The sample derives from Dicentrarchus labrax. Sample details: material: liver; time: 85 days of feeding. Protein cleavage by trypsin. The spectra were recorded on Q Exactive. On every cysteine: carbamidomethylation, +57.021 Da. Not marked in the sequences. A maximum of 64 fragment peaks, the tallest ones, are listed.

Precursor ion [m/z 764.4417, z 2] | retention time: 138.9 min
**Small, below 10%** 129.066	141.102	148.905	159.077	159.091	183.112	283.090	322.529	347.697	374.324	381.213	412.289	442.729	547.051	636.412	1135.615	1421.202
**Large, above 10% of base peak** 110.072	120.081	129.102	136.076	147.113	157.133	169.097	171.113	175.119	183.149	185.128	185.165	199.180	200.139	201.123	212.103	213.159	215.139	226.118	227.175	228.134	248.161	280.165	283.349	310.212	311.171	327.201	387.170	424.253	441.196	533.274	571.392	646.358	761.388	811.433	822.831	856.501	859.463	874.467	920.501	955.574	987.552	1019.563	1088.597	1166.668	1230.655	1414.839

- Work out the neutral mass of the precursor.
  First m/z − 1.00728, then × 2: 1526.869 Da.

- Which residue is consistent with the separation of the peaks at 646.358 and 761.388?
  Here the gap is 115.030, a match for aspartate (D) with its residue mass of 115.027.

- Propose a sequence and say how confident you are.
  {"VLNLTLIDLPGMTK": "99%"}

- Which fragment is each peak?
  - 147.113: y1 +K
- 248.161: y2 +T
- 533.274: y5 +PGM
- 646.358: y6 +L
- 761.388: y7 +D
- 874.467: y8 +I
- 987.552: y9 +L
- 1088.597: y10 +T
- 213.159: b2 +VL
- 327.201: b3 +N
- 129.102: y1-H2O
- 636.412: b6-H2O
- 185.165: a2
- 387.170: int PGMT